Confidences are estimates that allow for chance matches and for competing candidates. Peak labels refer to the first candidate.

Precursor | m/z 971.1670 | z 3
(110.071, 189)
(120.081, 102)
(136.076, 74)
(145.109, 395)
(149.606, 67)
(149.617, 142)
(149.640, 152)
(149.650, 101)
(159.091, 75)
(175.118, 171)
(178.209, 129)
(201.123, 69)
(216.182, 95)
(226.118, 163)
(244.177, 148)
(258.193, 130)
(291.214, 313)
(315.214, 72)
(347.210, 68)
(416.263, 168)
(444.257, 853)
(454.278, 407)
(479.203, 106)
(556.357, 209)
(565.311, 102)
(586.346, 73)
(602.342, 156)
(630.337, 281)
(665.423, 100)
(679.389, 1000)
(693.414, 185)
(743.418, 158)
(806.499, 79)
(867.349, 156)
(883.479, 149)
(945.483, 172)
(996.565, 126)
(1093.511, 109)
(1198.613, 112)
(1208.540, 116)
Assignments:
110.071	H immonium
145.109	tag ion
175.118	y1
258.193	b1
347.210	b5^2
479.203	y4
556.357	b4
665.423	a5
679.389	b12-H2O^2
693.414	b5
743.418	b13-H2O^2
806.499	b6
867.349	y7
1093.511	y9
1208.540	y10
Proposed peptide: (itraq4)-LIGQHLN(deam)GLGLNQTVDLLMQESGC(cam)R [70%]; (itraq4)-LIGQHLNGLGLN(deam)QTVDLLMQESGC(cam)R [10%]

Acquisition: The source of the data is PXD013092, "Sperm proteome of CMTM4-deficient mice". The sample derives from Mus musculus. Conditions of this sample: material: sperm; itraq mix: Cmtm4 knockout and wild type. Proteolysis was carried out with trypsin. Tandem mass spectra were obtained on Q Exactive.